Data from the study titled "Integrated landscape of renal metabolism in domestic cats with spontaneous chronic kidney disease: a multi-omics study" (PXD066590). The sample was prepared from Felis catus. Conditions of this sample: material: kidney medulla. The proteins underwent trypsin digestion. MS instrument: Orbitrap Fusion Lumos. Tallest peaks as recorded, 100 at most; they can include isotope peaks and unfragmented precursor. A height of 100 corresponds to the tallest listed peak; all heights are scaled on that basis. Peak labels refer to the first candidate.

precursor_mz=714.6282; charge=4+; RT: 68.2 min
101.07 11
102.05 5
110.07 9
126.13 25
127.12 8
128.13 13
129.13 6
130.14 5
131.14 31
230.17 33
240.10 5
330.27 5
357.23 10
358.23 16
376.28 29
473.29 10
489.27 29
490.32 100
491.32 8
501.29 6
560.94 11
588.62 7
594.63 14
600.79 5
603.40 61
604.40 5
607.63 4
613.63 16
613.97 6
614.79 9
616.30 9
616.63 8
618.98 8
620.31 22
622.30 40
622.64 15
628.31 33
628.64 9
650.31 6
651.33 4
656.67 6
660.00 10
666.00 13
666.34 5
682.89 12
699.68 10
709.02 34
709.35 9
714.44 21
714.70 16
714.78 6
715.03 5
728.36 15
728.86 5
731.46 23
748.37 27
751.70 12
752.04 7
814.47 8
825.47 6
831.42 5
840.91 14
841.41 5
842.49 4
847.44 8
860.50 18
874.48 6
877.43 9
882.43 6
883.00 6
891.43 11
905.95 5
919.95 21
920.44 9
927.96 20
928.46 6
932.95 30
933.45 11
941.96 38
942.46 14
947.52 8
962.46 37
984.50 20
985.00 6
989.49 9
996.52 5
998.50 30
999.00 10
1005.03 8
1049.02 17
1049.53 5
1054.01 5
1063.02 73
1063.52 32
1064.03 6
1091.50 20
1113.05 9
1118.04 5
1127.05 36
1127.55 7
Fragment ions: 376.28 y1; 490.32 y2; 603.40 y3; 731.46 y4; 860.50 y5; 814.47 y12(2+); 883.00 y13(2+); 947.52 y14(2+); 1005.03 y15(2+); 358.23 b1; 489.27 b2; 620.31 b3; 748.37 b4; 847.44 b5; 962.46 b6; 1091.50 b7; 614.79 b8(2+); 650.31 b9(2+); 728.36 b10(2+); 840.91 b12(2+); 560.94 b12(3+); 891.43 b13(2+); 594.63 b13(3+); 941.96 b14(2+); 628.31 b14(3+); 998.50 b15(2+); 666.00 b15(3+); 1063.02 b16(2+); 709.02 b16(3+); 1127.05 b17(2+); 751.70 b17(3+); 473.29 y2-NH3; 842.49 y5-H2O; 874.48 y13-NH3(2+); 996.52 y15-NH3(2+); 882.43 b13-H2O(2+); 932.95 b14-H2O(2+); 989.49 b15-H2O(2+); 1054.01 b16-H2O(2+); 1118.04 b17-H2O(2+); 101.07 imm Q; 102.05 imm E; 110.07 imm H; 230.17 whole tag; 126.13 reporter ion; 127.12 reporter ion; 128.13 reporter ion; 129.13 reporter ion; 130.14 reporter ion; 131.14 reporter ion; 491.32 y2 13C; 604.40 y3 13C; 628.64 b14(3+) 13C; 666.34 b15(3+) 13C; 709.35 b16(3+) 13C; 728.86 b10(2+) 13C; 752.04 b17(3+) 13C; 841.41 b12(2+) 13C; 933.45 b14-H2O(2+) 13C; 942.46 b14(2+) 13C; 999.00 b15(2+) 13C; 1063.52 b16(2+) 13C; 1064.03 b16(2+) 13C2; 1127.55 b17(2+) 13C
Leading candidate: (tmt)-QMMQVDEHARPQTTLEQLNK(tmt)
Estimated confidence: 99%
Modified residues: a TMT 6/10/11-plex tag on the N-terminus and a TMT 6/10/11-plex tag on K20
Elemental formula: C115[13C]8H205N33[15N]2O38S2
Monoisotopic mass: 2854.4835 Da
Bonds covered: 18 of 19
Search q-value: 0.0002
From protein: Acetyl-CoA acyltransferase 2 (ACAA2, A0ABI7Y556)